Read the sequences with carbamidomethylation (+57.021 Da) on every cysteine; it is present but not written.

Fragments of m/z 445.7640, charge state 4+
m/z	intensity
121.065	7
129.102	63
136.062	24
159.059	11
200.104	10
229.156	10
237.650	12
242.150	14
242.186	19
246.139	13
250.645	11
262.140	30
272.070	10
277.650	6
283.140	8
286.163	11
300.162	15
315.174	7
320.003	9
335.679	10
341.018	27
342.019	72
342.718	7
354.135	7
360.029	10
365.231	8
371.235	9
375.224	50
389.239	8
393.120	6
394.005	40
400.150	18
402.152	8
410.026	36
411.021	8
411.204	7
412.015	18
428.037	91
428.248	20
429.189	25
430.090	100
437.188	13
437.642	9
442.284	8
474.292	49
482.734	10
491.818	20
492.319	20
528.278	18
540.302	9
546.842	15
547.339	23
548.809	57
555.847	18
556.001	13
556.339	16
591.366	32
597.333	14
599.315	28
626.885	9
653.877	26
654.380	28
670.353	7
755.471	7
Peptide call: NGKEVAAQVKAPLVLKD
Confidence: 0.99
Could also be: -
Calculated mass: 1779.0254 Da; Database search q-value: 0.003; Source protein: Parkinson disease protein 7 (PARK7, Q99497); Order not fixed by the main ion series: G2-V5, K16-D17
Marked peaks: 237.65 y4^2 | 242.15 int(VAA) | 262.14 y2 | 283.14 b3-NH3 | 335.68 b7^2 | 342.72 y6^2 | 375.22 y3 | 428.25 int(KEVA) | 442.28 y8^2 | 474.29 y4 | 491.82 y9^2 | 492.32 y9^2 M+1 | 528.28 b5 | 546.84 y10-H2O^2 | 547.34 y10-NH3^2 | 548.81 b11^2 | 555.85 y10^2 | 556.00 y16^3 | 556.34 y16^3 M+1 | 591.37 y11^2 | 597.33 b12^2 | 599.32 b6 | 626.89 y12^2 | 653.88 b13^2 | 654.38 b13^2 M+1 | 670.35 b7 | 755.47 y7

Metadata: The origin of the sample is Homo sapiens. Conditions of this sample: strain: A375; material: melanoma cells; genotype: wild type; extract: MHC class I immunopeptides (mild acid elution); method: Orbitrap Astral, data dependent acquisition. The workflow contained no protease digestion step. Fragmentation by HCD.